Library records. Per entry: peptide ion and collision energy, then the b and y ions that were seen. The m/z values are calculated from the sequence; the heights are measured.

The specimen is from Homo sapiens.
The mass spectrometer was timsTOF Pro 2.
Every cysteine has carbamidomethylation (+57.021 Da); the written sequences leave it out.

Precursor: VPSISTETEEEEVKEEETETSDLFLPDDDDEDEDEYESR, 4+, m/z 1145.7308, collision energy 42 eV
391.194 71 y3; 554.257 43 y4
585.324 78 b6; 683.299 67 y5
864.803 100 y14 2+; 908.920 65 b16 2+
921.345 95 y15 2+; 973.442 83 b17 2+
994.879 82 y16 2+; 1023.966 38 b18 2+
1152.451 15 y19 2+; 1240.040 80 b22 2+
1296.582 54 b23 2+; 1370.116 91 b24 2+
1426.658 71 b25 2+; 1631.546 31 y13

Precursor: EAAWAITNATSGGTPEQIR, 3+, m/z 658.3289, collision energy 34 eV
321.682 92 y5 2+; 416.262 47 y3
458.203 86 b4; 529.241 84 b5
545.304 29 y4; 642.325 58 b6
642.357 100 y5; 722.873 86 y14 2+
743.405 21 y6; 800.426 62 y7
857.415 35 b8; 857.448 51 y8
944.480 76 y9; 1045.527 30 y10
1116.564 24 y11

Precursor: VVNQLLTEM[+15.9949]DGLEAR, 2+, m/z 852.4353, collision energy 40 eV
313.187 68 b3; 554.330 51 b5
660.331 46 y6; 667.414 73 b6
807.367 36 y7; 897.504 32 b8
936.409 50 y8; 1037.457 62 y9
1150.541 100 y10; 1263.625 25 y11

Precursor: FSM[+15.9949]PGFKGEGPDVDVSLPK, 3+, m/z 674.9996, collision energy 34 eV
235.108 48 b2; 244.166 33 y2
357.250 44 y3; 536.217 41 b5
658.377 46 y6; 683.286 23 b6
744.391 42 y14 2+; 757.445 25 y7
821.428 100 y16 2+; 872.472 26 y8
894.945 35 y17 2+; 938.461 42 y18 2+
969.525 33 y9; 997.445 36 b9
1026.547 24 y10; 1054.466 41 b10
1212.611 22 y12

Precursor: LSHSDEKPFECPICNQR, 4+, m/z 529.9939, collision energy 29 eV
303.178 30 y2; 394.198 59 y6 2+
540.241 49 b5; 577.251 100 y4
665.790 43 b11 2+; 690.335 17 y5
787.388 34 y6

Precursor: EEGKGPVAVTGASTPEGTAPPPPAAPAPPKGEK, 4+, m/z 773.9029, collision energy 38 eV
316.114 8 b3; 412.237 55 y8 2+
434.232 25 b9 2+; 447.756 42 y9 2+
461.272 37 y4; 484.756 52 b10 2+
513.267 56 b11 2+; 548.785 47 b12 2+
580.327 49 y12 2+; 592.301 44 b13 2+
628.854 40 y13 2+; 655.377 72 y6
677.380 86 y14 2+; 697.352 31 b7
712.898 34 y15 2+; 726.414 26 y7
768.389 47 b8; 784.384 34 b17 2+
791.933 30 y17 2+; 823.467 39 y8
856.454 18 y18 2+; 867.457 45 b9
870.426 49 b19 2+; 894.504 21 y9
904.981 100 y19 2+; 955.505 38 y20 2+
967.479 8 b21 2+; 968.505 27 b10
1025.526 18 b11; 1034.539 22 y22 2+
1062.594 29 y11; 1096.563 39 b12
1159.647 44 y12; 1183.595 48 b13
1256.700 40 y13; 1284.643 20 b14
1353.753 42 y14

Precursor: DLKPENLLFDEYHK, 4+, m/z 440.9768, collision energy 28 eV
284.172 100 y2; 576.278 51 y4
691.305 43 y5; 838.373 55 y6
951.457 75 y7

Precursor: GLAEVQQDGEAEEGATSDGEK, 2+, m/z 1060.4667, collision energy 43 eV
242.150 7 b3; 333.177 89 y3
371.193 100 b4; 448.204 73 y4
470.261 37 b5; 535.236 83 y5
598.320 62 b6; 636.284 63 y6
707.321 74 y7; 726.378 86 b7
764.342 77 y8; 841.405 43 b8
893.385 57 y9; 898.427 35 b9
1022.427 38 y10; 1027.469 88 b10
1093.464 61 y11; 1098.506 43 b11
1227.549 71 b12; 1279.528 50 y13
1356.591 25 b13; 1394.555 43 y14
1484.650 28 b15; 1522.614 13 y15

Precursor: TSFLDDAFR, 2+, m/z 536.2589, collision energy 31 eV
322.187 28 y2; 336.155 20 b3
393.224 32 y3; 508.251 31 y4
623.278 100 y5; 736.362 50 y6
883.431 41 y7; 970.463 19 y8

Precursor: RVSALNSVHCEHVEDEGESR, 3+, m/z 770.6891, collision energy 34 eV
262.151 42 y2; 414.246 53 b4
448.215 31 y4; 482.770 100 b9 2+
529.231 75 y9 2+; 562.785 64 b10 2+
577.258 49 y5; 593.752 58 y10 2+
627.306 92 b11 2+; 641.373 19 b6
673.768 58 y11 2+; 692.285 48 y6
728.405 50 b7; 742.297 71 y12 2+
791.831 46 y13 2+; 809.891 51 b14 2+
821.327 59 y7; 867.405 72 b15 2+
920.396 56 y8; 931.926 67 b16 2+
964.532 54 b9; 1024.958 46 b18 2+
1057.454 44 y9; 1253.606 31 b11
1346.528 29 y11

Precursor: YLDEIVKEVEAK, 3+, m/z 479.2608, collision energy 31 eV
218.150 100 y2; 347.193 64 y3
352.203 61 y6 2+; 392.182 57 b3
446.261 71 y4; 521.224 53 b4
522.800 52 y9 2+; 545.295 93 b9 2+
575.304 43 y5; 580.314 42 y10 2+
703.398 62 y6; 802.467 79 y7
915.551 53 y8